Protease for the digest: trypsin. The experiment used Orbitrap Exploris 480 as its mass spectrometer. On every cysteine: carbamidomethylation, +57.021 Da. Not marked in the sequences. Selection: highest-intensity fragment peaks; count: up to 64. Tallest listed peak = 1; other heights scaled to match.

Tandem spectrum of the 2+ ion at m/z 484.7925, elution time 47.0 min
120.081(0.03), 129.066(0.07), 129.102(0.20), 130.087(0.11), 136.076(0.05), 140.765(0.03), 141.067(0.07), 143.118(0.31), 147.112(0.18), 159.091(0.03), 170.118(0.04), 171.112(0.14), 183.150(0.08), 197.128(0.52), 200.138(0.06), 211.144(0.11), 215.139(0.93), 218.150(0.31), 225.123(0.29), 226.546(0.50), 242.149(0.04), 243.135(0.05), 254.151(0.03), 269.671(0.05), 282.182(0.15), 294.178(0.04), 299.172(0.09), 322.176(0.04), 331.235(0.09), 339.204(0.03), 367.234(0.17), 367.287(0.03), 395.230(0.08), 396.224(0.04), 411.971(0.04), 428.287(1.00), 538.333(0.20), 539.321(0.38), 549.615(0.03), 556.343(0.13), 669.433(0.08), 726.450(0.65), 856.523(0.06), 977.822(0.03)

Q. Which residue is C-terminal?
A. K, lysine.

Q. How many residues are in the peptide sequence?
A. Its length is 9 residues.

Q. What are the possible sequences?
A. ELGLQPLAK
ID confidence: 0.99

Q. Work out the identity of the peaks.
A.
147.112 y1
218.150 y2
331.235 y3
428.287 y4
556.343 y5
669.433 y6
726.450 y7
243.135 b2
129.102 y1-H2O
130.087 y1-NH3
200.138 y2-H2O
539.321 y5-NH3
225.123 b2-H2O
395.230 b4-H2O
215.139 a2
143.118 internal LG-CO
171.112 internal LG
183.150 internal PL-CO
211.144 internal PL
242.149 internal LQ
282.182 internal PLA
299.172 internal GLQ
339.204 internal LQP
396.224 internal GLQP

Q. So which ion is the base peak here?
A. The annotation at m/z 428.287 is y4, which stands for the last 4 residues (PLAK), charge 1+.